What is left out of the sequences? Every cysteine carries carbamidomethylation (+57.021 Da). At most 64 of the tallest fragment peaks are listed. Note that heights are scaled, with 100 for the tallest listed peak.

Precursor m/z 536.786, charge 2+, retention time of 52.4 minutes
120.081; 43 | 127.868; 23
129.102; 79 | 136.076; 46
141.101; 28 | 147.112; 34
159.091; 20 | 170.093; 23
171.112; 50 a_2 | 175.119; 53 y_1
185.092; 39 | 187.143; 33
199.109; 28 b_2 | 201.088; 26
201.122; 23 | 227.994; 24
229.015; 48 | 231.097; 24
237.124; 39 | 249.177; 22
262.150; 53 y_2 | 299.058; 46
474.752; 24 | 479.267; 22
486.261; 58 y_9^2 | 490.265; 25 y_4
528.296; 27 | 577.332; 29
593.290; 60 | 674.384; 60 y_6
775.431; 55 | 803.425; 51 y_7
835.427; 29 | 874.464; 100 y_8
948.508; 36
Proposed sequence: TPAEALLDSR
Reliability: 99%
Formula: C45H77N13O17; Theoretical neutral mass: 1071.5560 Da; Intensity explained: 35%; Bonds covered: 7 of 9; Species: Homo sapiens; Precursor neutral mass: 1071.557 Da

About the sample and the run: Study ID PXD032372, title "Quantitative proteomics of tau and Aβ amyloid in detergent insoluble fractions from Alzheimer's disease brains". The sample was prepared from Homo sapiens. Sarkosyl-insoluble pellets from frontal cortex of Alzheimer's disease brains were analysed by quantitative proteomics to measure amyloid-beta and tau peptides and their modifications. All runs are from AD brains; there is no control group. Conditions of this sample: material: frontal cortex; clinical group: Alzheimer's disease. The protease here was trypsin. Acquisition details: instrument Orbitrap Eclipse, fragmentation HCD.